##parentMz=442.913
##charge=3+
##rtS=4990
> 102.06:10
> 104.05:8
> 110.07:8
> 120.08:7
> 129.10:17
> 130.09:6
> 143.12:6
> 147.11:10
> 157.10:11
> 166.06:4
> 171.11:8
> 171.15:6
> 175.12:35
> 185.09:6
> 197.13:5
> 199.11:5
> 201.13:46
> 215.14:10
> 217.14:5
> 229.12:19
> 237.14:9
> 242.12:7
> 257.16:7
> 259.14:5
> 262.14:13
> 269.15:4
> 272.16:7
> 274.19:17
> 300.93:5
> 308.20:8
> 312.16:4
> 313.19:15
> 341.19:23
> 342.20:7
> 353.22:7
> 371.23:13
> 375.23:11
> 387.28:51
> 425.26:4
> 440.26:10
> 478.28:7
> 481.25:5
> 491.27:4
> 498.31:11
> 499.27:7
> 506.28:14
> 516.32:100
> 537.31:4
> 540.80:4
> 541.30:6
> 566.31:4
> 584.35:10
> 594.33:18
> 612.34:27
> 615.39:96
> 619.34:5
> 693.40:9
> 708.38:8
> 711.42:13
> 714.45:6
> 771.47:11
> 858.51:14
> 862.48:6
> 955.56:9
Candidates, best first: {"DLVHTAALMLDK": "85%"}
Mods: none
Monoisotopic mass: 1325.7013 Da
Share of listed intensity explained: 22%
Bonds covered: 8 of 11
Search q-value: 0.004
Source protein: U5 small nuclear ribonucleoprotein 200 kDa helicase (SNRNP200, O75643)
Species: Homo sapiens
Measured neutral mass: 1325.717 Da
Explained peaks: 104.05 -> immonium M, 110.07 -> immonium H, 129.10 -> y(1)-H2O+, 130.09 -> y(1)-NH3+, 147.11 -> y(1)+, 201.13 -> a(2)+, 229.12 -> b(2)+, 262.14 -> y(2)+, 375.23 -> y(3)+, 491.27 -> y(9)-H2O++, 506.28 -> y(4)+, 540.80 -> y(10)-H2O++, 541.30 -> y(10)-NH3++, 566.31 -> b(5)+, 619.34 -> y(5)+, 708.38 -> b(7)+, 862.48 -> y(8)+

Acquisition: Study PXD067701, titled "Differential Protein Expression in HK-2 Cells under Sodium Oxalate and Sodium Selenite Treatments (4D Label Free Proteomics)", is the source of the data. Taxon: Homo sapiens. Conditions of this sample: strain: HK-2; material: cells; treatment: sodium oxalate. Digest: trypsin. Spectra were recorded on Q Exactive using HCD fragmentation.